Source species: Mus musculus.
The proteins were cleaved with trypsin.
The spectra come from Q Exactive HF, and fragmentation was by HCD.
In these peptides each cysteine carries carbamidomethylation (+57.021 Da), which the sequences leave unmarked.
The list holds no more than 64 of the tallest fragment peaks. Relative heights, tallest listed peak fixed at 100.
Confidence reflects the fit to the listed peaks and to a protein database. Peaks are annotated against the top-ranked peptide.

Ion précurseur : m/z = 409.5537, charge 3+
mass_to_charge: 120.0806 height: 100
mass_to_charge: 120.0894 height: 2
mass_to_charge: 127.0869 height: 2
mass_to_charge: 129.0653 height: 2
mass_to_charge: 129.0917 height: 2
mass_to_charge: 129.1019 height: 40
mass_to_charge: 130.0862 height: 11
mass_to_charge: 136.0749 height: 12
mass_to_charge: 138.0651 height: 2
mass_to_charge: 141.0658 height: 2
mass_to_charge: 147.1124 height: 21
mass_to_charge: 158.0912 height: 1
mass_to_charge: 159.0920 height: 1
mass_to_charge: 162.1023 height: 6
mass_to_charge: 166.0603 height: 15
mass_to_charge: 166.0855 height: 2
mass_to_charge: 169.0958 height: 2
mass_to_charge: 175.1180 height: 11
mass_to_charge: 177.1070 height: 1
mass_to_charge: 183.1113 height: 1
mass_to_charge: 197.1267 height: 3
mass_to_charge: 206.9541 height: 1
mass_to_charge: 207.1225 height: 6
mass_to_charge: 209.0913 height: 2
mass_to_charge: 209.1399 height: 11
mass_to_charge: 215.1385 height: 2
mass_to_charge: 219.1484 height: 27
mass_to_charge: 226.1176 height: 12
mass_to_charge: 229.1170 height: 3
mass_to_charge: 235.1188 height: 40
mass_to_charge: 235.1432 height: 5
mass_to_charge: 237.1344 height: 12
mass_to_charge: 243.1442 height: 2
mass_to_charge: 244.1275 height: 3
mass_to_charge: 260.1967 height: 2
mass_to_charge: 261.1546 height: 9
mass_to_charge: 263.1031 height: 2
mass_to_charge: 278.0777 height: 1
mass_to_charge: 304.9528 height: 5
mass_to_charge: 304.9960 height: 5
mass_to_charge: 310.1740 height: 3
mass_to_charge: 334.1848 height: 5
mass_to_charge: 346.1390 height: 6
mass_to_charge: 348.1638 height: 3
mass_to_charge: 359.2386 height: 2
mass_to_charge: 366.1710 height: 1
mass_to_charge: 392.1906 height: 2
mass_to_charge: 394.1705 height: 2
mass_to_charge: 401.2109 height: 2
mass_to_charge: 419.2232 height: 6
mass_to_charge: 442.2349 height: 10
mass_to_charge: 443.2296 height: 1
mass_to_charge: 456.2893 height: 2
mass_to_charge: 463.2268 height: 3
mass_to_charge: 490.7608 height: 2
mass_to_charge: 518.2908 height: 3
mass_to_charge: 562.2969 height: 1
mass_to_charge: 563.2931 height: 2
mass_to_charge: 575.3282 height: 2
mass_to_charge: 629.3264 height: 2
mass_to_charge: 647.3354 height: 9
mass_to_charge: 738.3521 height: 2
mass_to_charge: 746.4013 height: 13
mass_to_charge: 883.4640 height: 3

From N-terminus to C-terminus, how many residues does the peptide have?
11 amino acid residues.

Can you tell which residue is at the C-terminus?
It is lysine (K).

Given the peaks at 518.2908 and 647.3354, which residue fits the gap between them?
A residue mass of 129.0426, that of glutamate (E), matches the observed gap of 129.0446.

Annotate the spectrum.
147.1124,y1 +K
261.1546,y2 +N
419.2232,y4 +GT
518.2908,y5 +V
647.3354,y6 +E
746.4013,y7 +V
883.4640,y8 +H
442.2349,y8++
490.7608,y9++ +P
129.1019,y1-H2O
130.0862,y1-NH3
243.1442,y2-H2O
244.1275,y2-NH3
401.2109,y4-H2O
629.3264,y6-H2O
219.1484,a2
207.1225,int(PH-CO)
209.1399,int(HV-CO)
229.1170,int(VE)
235.1188,int(PH)
237.1344,int(HV)
334.1848,int(PHV)
463.2268,int(PHVE)
562.2969,int(PHVEV)
120.0806,imm F

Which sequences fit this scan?
VFPHVEVGTNK
How sure: near certain

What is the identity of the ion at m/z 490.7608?
The m/z 490.7608 peak is y9++, meaning the last 9 residues (PHVEVGTNK), charge 2+.

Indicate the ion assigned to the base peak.
mz=120.0806; ion=imm F; description=the immonium ion of phenylalanine

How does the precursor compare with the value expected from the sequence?
The expected m/z is 409.5558, making the error -5.1 ppm.